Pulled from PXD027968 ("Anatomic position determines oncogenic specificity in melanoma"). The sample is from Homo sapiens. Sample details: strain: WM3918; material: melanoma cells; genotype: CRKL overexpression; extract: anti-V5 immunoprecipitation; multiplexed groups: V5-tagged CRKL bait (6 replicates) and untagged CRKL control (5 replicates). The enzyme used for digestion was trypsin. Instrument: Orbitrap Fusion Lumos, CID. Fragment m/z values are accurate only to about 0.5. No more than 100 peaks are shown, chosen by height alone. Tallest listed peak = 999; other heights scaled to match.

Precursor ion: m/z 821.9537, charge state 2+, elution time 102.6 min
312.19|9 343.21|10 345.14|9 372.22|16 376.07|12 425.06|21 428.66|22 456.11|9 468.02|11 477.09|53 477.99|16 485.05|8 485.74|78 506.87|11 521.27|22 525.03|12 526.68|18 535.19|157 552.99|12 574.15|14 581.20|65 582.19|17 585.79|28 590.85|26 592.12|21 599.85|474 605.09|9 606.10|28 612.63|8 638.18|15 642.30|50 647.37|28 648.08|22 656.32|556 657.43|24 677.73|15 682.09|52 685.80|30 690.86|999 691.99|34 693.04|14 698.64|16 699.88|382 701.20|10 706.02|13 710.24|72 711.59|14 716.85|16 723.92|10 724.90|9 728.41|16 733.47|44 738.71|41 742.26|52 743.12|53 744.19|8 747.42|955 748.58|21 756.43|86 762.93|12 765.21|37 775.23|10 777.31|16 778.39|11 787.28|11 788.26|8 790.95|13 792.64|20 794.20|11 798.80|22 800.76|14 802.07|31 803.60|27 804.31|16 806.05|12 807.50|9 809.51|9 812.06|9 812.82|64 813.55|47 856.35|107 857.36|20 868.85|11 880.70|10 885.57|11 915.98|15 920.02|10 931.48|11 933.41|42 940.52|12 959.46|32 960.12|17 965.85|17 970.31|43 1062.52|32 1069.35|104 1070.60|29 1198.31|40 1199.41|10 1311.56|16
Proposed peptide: (tmt)-DFNHINVELSLL, very high, 99%
Modified residues: a TMT 6/10/11-plex tag on the N-terminus
Mass error: -0.0 ppm
Matched intensity: 70%
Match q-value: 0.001
Protein match: Large ribosomal subunit protein uL6 (RPL9, P32969)
Location: 37-48
Peptide ends: one end was not made by the enzyme
Order not shown by the fragments: D1-N3
Peak labels: 606.10 [b3], 743.12 [b4], 856.35 [b5], 970.31 [b6], 1069.35 [b7], 535.19 [b7²⁺], 1198.31 [b8], 599.85 [b8²⁺], 656.32 [b9²⁺], 699.88 [b10²⁺], 756.43 [b11²⁺], 690.86 [b10-H2O²⁺], 747.42 [b11-H2O²⁺], 812.82 [prec-H2O²⁺], 744.19 [b4 13C], 857.36 [b5 13C], 1199.41 [b8 13C]